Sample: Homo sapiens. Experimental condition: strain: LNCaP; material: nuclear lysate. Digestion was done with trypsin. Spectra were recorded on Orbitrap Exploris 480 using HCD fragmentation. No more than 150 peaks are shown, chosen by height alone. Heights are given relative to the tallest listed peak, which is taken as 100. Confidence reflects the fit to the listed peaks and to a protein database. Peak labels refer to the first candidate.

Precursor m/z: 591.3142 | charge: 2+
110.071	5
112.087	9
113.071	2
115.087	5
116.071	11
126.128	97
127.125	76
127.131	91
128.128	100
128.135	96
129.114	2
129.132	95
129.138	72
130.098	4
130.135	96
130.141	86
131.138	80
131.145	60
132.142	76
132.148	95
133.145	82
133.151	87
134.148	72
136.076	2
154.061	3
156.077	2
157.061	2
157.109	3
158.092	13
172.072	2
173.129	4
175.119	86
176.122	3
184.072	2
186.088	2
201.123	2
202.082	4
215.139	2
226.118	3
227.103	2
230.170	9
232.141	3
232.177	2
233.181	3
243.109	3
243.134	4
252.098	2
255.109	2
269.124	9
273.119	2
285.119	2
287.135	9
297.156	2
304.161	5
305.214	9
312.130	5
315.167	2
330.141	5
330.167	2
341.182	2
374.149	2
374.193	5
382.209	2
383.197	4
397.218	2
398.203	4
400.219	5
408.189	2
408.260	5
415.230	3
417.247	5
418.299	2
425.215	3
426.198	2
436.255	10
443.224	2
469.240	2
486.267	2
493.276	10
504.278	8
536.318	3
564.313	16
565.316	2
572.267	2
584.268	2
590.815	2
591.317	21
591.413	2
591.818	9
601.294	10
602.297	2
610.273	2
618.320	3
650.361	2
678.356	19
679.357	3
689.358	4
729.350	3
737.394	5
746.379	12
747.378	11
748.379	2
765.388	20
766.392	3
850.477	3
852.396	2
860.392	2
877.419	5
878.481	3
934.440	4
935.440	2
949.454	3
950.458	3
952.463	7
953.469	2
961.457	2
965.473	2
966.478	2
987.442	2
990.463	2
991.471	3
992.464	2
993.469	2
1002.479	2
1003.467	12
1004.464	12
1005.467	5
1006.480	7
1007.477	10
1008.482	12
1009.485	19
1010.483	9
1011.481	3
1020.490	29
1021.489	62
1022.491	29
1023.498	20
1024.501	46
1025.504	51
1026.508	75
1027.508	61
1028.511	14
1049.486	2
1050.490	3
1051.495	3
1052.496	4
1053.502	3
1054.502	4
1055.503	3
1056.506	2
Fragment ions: 175.119 -> y1 +R | 304.161 -> y2 +E | 417.247 -> y3 +L | 504.278 -> y4 +S | 618.320 -> y5 +N | 689.358 -> y6 +A | 746.379 -> y7 +G | 436.255 -> b1 +[TMTpro]-M | 493.276 -> b2 +G | 564.313 -> b3 +A | 678.356 -> b4 +N | 765.388 -> b5 +S | 878.481 -> b6 +L | 157.109 -> y1-H2O | 158.092 -> y1-NH3 | 287.135 -> y2-NH3 | 400.219 -> y3-NH3 | 486.267 -> y4-H2O | 601.294 -> y5-NH3 | 729.350 -> y7-NH3 | 408.260 -> a1 | 536.318 -> a3 | 650.361 -> a4 | 737.394 -> a5 | 850.477 -> a6 | 591.317 -> parent++ | 243.109 -> GAN internal | 255.109 -> ANS-H2O internal | 273.119 -> ANS internal | 297.156 -> NSL-H2O internal | 315.167 -> NSL internal | 330.141 -> GANS internal | 330.167 -> SLE internal | 112.087 -> R-NH3 immonium | 129.114 -> R immonium | 305.214 -> whole tag | 126.128 -> tag reporter | 127.125 -> tag reporter | 127.131 -> tag reporter | 128.128 -> tag reporter | 128.135 -> tag reporter | 129.132 -> tag reporter | 129.138 -> tag reporter | 130.135 -> tag reporter | 130.141 -> tag reporter | 131.138 -> tag reporter | 131.145 -> tag reporter | 132.142 -> tag reporter | 132.148 -> tag reporter | 133.145 -> tag reporter | 133.151 -> tag reporter | 134.148 -> tag reporter | 176.122 -> y1 13C | 565.316 -> b3 13C | 591.818 -> parent++ 13C | 602.297 -> y5-NH3 13C | 679.357 -> b4 13C | 747.378 -> y7 13C | 748.379 -> y7 13C2 | 766.392 -> b5 13C
What it could be: {"[TMTpro]-MGANSLER": "very high"}
PTMs: a TMTpro tag on the N-terminus; Molecular formula: C42[13C]7H85N13[15N]2O16S; Calculated monoisotopic mass: 1180.6195 Da; Intensity explained: 71%; Bond coverage: 7 of 7; Source protein: Heterogeneous nuclear ribonucleoprotein M (HNRNPM, P52272); Measured neutral mass: 1180.614 Da